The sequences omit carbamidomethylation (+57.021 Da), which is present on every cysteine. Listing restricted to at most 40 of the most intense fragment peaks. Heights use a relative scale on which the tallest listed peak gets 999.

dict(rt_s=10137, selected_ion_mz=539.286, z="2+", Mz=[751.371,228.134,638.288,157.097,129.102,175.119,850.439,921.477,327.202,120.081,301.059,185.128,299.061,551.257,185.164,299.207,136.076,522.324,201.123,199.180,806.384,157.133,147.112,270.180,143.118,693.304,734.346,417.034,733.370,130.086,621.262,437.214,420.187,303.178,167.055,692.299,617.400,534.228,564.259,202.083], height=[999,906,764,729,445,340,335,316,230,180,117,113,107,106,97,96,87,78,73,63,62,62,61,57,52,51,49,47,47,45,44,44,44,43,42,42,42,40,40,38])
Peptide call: (+43.01)-LAVISNFDR, secure
PTMs: carbamylation on the N-terminus
Elemental formula: C47H76N14O15
Calculated monoisotopic mass: 1076.5615 Da
Explained intensity: 81%
Cleavages seen: 7 of 8
From protein: Haloacid dehalogenase-like hydrolase domain-containing protein 3 (HDHD3, Q9BSH5)
Organism: Homo sapiens
What each peak is: 175.119 = y1, 437.214 = y3, 551.257 = y4, 638.288 = y5, 751.371 = y6, 850.439 = y7, 921.477 = y8, 157.097 = b1, 228.134 = b2, 327.202 = b3, 420.187 = y3-NH3, 534.228 = y4-NH3, 621.262 = y5-NH3, 734.346 = y6-NH3, 129.102 = a1, 299.207 = a3, 201.123 = int(IS), 202.083 = int(SN), 120.081 = imm. F

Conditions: The specimen is from Homo sapiens. The sample: run type: fraction series; strain: HEK293; material: cells; dose: 250 µg peptide; fraction: 01. enzyme=trypsin. Note that fragmentation was by HCD.